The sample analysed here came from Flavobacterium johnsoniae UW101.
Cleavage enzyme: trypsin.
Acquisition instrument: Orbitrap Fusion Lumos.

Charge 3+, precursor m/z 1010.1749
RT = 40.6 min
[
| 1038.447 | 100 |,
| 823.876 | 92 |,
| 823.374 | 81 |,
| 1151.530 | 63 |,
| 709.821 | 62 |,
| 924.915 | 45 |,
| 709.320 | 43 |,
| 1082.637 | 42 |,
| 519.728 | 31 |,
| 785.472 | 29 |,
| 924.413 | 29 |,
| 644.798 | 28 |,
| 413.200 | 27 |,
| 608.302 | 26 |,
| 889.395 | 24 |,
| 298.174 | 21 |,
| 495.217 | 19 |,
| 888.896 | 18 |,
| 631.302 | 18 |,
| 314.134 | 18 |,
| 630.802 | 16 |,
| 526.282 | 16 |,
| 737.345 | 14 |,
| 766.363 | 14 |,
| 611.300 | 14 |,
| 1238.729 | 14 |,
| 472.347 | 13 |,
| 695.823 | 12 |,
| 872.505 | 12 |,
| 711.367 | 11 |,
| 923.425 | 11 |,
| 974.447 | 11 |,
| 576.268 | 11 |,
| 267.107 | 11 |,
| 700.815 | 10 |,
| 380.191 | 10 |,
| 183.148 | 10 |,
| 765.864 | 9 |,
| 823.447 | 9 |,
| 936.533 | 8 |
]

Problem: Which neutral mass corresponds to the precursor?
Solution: Taking the proton mass 1.00728 off the m/z and then multiplying by 3 gives 3027.503 Da.

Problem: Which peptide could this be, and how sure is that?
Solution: RGAWHEWDIHEIDMAVPLSPSEVLLK - almost certain, 99%

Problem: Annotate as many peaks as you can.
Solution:
  1038.447 b8
  823.876 b13^2+ 13C
  823.374 b13^2+
  1151.530 b9
  709.821 b11^2+ 13C
  924.915 b15^2+ 13C
  709.320 b11^2+
  1082.637 y10
  519.728 b8^2+
  785.472 y7
  924.413 b15^2+
  644.798 b10^2+
  413.200 PSEV internal
  608.302 b5
  889.395 b14^2+ 13C
  298.174 PLS internal
  495.217 DIHE internal
  888.896 b14^2+
  314.134 PSE internal
  526.282 PSEVL internal
  737.345 b6
  766.363 b12^2+ 13C
  611.300 PLSPSE internal
  472.347 y4
  872.505 y8
  923.425 b7
  576.268 b9^2+
  267.107 HE internal
  380.191 IHE internal
  765.864 b12^2+

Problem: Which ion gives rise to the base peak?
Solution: Assignment for m/z 1038.447: b8, i.e. the first 8 residues (RGAWHEWD), charge 1+.

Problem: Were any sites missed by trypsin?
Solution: The peptide has 1, after R1.

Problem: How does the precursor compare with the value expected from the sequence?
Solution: We calculate m/z 1010.1832, so the error is -8.2 ppm.